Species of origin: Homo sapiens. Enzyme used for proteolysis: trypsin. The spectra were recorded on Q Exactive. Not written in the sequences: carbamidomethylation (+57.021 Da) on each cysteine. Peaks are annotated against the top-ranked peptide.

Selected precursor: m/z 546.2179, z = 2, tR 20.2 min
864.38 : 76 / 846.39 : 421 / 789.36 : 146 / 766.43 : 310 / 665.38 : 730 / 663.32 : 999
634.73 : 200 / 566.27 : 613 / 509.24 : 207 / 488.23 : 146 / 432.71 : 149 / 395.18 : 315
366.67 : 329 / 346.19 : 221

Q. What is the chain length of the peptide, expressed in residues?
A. 11 residues.

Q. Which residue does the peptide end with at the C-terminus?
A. Residue: arginine (R).

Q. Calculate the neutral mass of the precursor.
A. The expression (m/z − 1.00728) × 2 evaluates to 1090.421 Da.

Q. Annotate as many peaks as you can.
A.
* 346.19 = y4
* 509.24 = y5 +Y
* 566.27 = y6 +G
* 663.32 = y7 +P
* 366.67 = y8-H3PO4 2+
* 789.36 = y9-H3PO4
* 395.18 = y9-H3PO4 2+
* 846.39 = y10-H3PO4

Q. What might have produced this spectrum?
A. FGGS[Phospho]PGYGGGR - confident, 99%